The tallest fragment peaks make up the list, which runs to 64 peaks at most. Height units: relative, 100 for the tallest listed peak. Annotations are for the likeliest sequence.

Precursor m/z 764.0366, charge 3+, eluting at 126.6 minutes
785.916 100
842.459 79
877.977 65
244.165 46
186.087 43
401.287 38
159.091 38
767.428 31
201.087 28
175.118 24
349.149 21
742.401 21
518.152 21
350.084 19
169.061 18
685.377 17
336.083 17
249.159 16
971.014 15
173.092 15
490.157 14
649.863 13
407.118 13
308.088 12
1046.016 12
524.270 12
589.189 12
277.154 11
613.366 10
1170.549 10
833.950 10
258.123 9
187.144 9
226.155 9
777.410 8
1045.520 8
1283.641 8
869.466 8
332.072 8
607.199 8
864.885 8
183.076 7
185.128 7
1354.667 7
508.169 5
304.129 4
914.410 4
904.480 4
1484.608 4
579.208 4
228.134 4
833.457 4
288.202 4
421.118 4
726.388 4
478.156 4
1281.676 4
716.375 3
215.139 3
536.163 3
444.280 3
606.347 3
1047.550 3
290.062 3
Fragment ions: 159.09 [imm W], 173.09 [a2+], 175.12 [y1+], 183.08 [b2-H2O+], 185.13 [int AI], 186.09 [int NA], 201.09 [b2+], 228.13 [int GGL], 258.12 [int WA], 288.20 [y2+], 308.09 [int C(+45.99)W-CO], 332.07 [b3-H2O+], 336.08 [int C(+45.99)W], 350.08 [b3+], 401.29 [y3+], 407.12 [int AC(+45.99)W], 478.16 [int AC(+45.99)WA], 508.17 [a4+], 518.15 [b4-H2O+], 536.16 [b4+], 579.21 [a5+], 589.19 [b5-H2O+], 606.35 [y11++], 607.20 [b5+], 613.37 [y5+], 649.86 [y12++], 685.38 [y13++], 742.40 [y14++], 777.41 [y15-NH3++], 785.92 [y15++], 833.46 [y16-H2O++], 833.95 [y16-NH3++], 842.46 [y16++], 869.47 [y17-NH3++], 877.98 [y17++], 971.01 [y18++], 1045.52 [y19++], 1046.02 [y19++ 13C]
Rank 1: EAC(+45.99)WAISNASSGGLQRPDIIR
Confidence: confident, 99%
Monoisotopic mass: 2289.0994 Da
Error: -5.0 ppm
Backbone bonds with an ion: 13 of 20
Protein match: Importin subunit alpha (SRP1, Q02821)
Residues: 402-422
Organism: Saccharomyces cerevisiae
Observed mass: 2289.088 Da

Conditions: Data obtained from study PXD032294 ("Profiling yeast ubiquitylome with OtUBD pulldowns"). Species sampled: Saccharomyces cerevisiae. Sample details: material: whole cell lysate, affinity pulldown eluate; medium: YPD; time: mid-exponential phase. Proteins were subjected to digestion with trypsin. These spectra were measured on Q Exactive.